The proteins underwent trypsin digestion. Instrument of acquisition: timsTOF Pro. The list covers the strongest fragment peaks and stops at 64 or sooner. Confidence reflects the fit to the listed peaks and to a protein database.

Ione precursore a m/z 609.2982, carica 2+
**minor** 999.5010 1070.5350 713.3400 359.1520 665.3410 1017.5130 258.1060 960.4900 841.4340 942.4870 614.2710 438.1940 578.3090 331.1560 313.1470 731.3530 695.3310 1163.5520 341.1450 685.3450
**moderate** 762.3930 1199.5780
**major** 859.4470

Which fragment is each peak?
y6 = 578.3090 | y7 = 665.3410 | y8 = 762.3930 | y9 = 859.4470 | y10 = 960.4900 | y11 = 1017.5130 | b3 = 258.1060 | b4 = 359.1520 | y9-H2O = 841.4340 | y10-H2O = 942.4870 | y11-H2O = 999.5010 | y12-H2O = 1070.5350 | b4-H2O = 341.1450 | b5-H2O = 438.1940 | a4 = 331.1560

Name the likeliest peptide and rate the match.
(ac)-SAGTPPSSTGSVK
P(correct): 99%

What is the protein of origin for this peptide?
Mitochondrial phosphate carrier protein (PDIGIT_LOCUS9679, A0A9W4XT27), residues 2 to 14.

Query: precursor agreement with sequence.
Using the theoretical m/z of 609.3040, one obtains an error of -9.6 ppm.

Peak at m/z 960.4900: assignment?
The peak at m/z 960.4900 comes from y10, that is, the last 10 residues (TPPSSTGSVK), charge 1+.

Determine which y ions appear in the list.
y6, y7, y8, y9, y10 and y11.